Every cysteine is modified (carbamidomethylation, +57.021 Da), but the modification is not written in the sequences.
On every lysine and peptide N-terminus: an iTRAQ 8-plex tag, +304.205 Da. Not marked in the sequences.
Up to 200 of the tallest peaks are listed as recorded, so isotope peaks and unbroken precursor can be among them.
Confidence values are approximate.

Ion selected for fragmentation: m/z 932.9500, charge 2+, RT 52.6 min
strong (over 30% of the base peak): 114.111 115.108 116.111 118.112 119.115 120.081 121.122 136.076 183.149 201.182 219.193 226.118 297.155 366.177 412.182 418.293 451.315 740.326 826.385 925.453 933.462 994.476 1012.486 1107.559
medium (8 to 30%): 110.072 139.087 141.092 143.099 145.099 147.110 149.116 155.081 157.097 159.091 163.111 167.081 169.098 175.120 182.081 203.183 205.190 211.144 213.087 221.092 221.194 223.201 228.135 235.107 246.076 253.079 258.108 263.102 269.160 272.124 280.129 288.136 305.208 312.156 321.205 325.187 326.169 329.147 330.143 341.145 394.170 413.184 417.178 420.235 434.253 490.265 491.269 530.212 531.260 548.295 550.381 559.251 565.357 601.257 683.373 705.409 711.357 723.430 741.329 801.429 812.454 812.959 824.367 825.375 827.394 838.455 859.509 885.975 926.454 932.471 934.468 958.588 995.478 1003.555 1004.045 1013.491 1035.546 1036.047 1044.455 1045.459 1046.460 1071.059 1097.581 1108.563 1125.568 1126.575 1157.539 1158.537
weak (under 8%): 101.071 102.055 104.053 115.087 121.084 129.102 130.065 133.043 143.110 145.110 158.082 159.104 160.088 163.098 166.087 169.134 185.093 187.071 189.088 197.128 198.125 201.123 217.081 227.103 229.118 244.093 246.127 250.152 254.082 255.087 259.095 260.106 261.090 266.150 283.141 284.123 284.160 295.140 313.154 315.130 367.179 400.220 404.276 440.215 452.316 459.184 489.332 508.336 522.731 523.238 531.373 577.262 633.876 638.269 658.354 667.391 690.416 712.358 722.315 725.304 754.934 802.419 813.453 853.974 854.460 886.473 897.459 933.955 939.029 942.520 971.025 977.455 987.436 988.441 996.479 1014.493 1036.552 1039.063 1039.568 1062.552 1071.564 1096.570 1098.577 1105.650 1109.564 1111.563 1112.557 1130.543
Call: ENYDVSIPGAADFY
Est. probability: 99%
Modified residues: only the fixed ones | Formula: C78[13C]7H121N18[15N]O28 | Calculated monoisotopic mass: 1863.8834 Da | Mass error: +1.1 ppm | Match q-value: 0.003 | Source protein: cellulase (C7M84_008221, A0A3R7MDC4) | Species: Penaeus vannamei | Neutral mass: 1863.885 Da | Termini: one end was not made by the enzyme | Order not fixed by the main ion series: P8-D12
Annotated peaks:
102.055,imm. E
114.111,reporter ion
115.108,reporter ion
116.111,reporter ion
118.112,reporter ion
119.115,reporter ion
121.122,reporter ion
136.076,imm. Y
182.081,y1
226.118,PGA internal
258.108,AAD internal
297.155,PGAA internal
315.130,GAAD internal
329.147,y2
412.182,PGAAD internal
413.184,PGAAD internal+i
434.253,b1
548.295,b2
559.251,PGAADF internal
711.357,b3
712.358,b3+i
722.315,y7-H2O
740.326,y7
741.329,y7+i
826.385,b4
827.394,b4+i
897.459,a5
925.453,b5
926.454,b5+i
994.476,b6-H2O
995.478,b6-H2O+i
996.479,b6-H2O+2i
1012.486,b6
1013.491,b6+i
1014.493,b6+2i
1097.581,a7
1098.577,a7+i
1107.559,b7-H2O
1108.563,b7-H2O+i
1109.564,b7-H2O+2i
1125.568,b7
1126.575,b7+i

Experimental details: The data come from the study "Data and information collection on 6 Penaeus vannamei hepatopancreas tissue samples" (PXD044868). Sampled organism(s): Penaeus vannamei. The sample: material: hepatopancreas; treatment: white spot syndrome virus infection; time: 12 h post infection. The proteins were cleaved with trypsin. The experiment used Q Exactive HF as its mass spectrometer.